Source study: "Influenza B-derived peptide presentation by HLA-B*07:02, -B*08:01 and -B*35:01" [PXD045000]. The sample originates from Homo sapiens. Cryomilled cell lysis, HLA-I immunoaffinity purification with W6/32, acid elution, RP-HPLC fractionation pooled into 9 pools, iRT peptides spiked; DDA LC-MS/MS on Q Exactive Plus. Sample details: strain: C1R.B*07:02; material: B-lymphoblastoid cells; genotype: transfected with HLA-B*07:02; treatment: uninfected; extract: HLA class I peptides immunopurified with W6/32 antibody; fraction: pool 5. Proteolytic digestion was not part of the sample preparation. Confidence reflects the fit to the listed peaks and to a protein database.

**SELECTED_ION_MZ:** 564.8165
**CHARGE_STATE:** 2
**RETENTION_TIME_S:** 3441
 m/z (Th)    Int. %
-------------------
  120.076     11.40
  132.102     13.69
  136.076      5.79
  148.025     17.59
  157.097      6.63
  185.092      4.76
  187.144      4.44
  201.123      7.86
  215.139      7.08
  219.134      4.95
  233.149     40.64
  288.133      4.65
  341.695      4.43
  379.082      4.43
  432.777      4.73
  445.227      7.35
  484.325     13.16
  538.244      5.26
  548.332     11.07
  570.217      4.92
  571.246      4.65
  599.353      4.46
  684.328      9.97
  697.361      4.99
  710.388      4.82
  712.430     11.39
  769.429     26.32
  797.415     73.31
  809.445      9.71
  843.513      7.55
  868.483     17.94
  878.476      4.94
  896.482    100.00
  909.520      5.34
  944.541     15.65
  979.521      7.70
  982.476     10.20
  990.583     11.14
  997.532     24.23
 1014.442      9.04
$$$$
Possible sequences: {"SPDDRLLVTL": "firm"}
Modified residues: none; Formula: C49H85N13O17; Precursor mass error: -0.2 ppm; Intensity explained: 62%; Bonds covered: 6 of 9; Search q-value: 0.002; Neutral mass: 1127.618 Da; Order not shown by the fragments: S1-P2, D3-R5
Fragment matches: 132.102 y1, 157.097 a2, 185.092 b2, 201.123 internal VT, 215.139 y2-H2O, 233.149 y2, 571.246 b5, 684.328 b6, 797.415 b7, 868.483 a8, 878.476 b8-H2O, 896.482 b8, 944.541 y8, 979.521 b9-H2O, 997.532 b9